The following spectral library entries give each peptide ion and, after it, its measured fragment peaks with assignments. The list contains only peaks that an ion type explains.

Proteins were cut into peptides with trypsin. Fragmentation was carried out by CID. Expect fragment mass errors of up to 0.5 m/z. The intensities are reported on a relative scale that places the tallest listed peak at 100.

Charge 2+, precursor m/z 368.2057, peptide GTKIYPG
159.08;6 "b2+", 173.01;43 "y2+", 330.62;34 "b6++ or y6-H2O++", 336.02;10 "y3+", 359.08;100 "prec-H2O++", 400.16;6 "b4+", 449.25;2 "y4+", 545.25;5 "b5-H2O+", 563.26;87 "b5+", 564.30;2 "b5+ isotope",
577.27;27 "y5+"
Est. probability: 99%

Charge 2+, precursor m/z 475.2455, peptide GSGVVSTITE
148.04;6 "y1+", 231.13;3 "y2-H2O+", 249.13;11 "y2+", 273.13;4 "a4+", 301.21;12 "b4+", 382.20;10 "b5-H2O+", 400.17;77 "b5+", 401.35;2 "b5+ isotope", 463.20;23 "y4+", 466.22;15 "prec-H2O++",
487.42;11 "b6+", 532.29;8 "y5-H2O+", 550.31;100 "y5+", 551.22;2 "y5+ isotope", 631.38;4 "y6-H2O+", 649.35;20 "y6+", 701.46;13 "b8+", 787.52;5 "y8-H2O+", 802.41;10 "b9+"
Est. probability: 99%

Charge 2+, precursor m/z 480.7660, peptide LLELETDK
199.15;19 "a2+", 227.04;17 "b2+", 356.11;6 "b3+", 471.44;51 "prec-H2O++", 605.29;14 "y5+", 699.42;34 "b6+", 700.41;7 "b6+ isotope", 716.38;17 "y6-H2O+", 734.31;100 "y6+", 735.45;10 "y6+ isotope",
847.49;3 "y7+"
Est. probability: 95%